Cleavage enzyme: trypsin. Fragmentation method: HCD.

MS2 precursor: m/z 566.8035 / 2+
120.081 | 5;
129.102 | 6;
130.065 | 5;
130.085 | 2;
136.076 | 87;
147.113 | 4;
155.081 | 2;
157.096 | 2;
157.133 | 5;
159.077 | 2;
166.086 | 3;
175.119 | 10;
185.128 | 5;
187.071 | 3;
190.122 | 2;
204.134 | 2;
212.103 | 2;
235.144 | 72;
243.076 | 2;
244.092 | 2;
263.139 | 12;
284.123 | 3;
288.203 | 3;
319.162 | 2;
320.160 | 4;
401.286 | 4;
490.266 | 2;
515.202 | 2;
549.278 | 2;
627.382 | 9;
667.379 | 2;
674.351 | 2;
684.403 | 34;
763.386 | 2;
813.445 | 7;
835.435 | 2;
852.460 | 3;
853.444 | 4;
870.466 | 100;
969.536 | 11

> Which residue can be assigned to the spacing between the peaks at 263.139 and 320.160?
The distance between the peaks is 57.021, which fits the residue mass of glycine (G), 57.021.

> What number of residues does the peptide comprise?
The peptide has 10 residues.

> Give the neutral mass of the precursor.
1131.592 Da, where the mass equals 2 times (m/z − 1.00728).

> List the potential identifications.
YVGEGPEILR
P(correct): 0.99

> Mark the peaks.
int. VG-CO at 129.102; Y immonium at 136.076; int. GP at 155.081; int. VG at 157.096; int. GE-CO at 159.077; y(1) at 175.119; int. GE at 187.071; a(2) at 235.144; int. GEG at 244.092; b(2) at 263.139; int. EGP at 284.123; y(2) at 288.203; b(3) at 320.160; y(3) at 401.286; y(5) at 627.382; y(6)-NH3 at 667.379; y(6) at 684.403; y(7) at 813.445; y(8)-H2O at 852.460; y(8)-NH3 at 853.444; y(8) at 870.466; y(9) at 969.536

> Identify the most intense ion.
The signal at m/z 870.466 corresponds to y(8), namely the last 8 residues (GEGPEILR), charge 1+.

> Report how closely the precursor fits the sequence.
By calculation the m/z is 566.8035, which means an error of 0.0 ppm.

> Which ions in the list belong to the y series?
y1, y2, y3, y5, y6, y7, y8 and y9.